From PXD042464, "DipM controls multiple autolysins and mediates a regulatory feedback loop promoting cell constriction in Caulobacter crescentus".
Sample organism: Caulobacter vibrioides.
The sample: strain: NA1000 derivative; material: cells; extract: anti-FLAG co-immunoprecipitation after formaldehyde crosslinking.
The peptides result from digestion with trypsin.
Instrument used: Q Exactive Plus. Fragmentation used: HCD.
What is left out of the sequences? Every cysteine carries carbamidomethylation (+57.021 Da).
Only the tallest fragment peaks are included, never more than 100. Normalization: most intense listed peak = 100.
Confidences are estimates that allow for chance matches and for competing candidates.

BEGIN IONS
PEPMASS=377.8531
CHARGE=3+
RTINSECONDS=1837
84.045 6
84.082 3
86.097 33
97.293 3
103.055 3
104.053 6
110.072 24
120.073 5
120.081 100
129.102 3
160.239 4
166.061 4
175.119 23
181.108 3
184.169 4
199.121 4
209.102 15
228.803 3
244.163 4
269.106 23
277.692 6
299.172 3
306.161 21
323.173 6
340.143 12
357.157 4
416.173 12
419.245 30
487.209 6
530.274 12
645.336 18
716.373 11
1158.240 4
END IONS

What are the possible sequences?
FMHAPELMR (secure)

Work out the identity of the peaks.
ion	m/z
imm E-H2O	84.045
imm L/I	86.097
imm M	104.053
imm H	110.072
imm F	120.081
y1	175.119
int(HA-CO)	181.108
int(HA)	209.102
int(MH)	269.106
y2	306.161
y5 2+	323.173
int(MHA)	340.143
b6 2+	357.157
b3	416.173
y3	419.245
b4	487.209
y4-H2O	530.274
y5	645.336
y6	716.373

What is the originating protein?
UDP-N-acetylglucosamine 1-carboxyvinyltransferase (murA, B8GZB1), residues 337 to 345.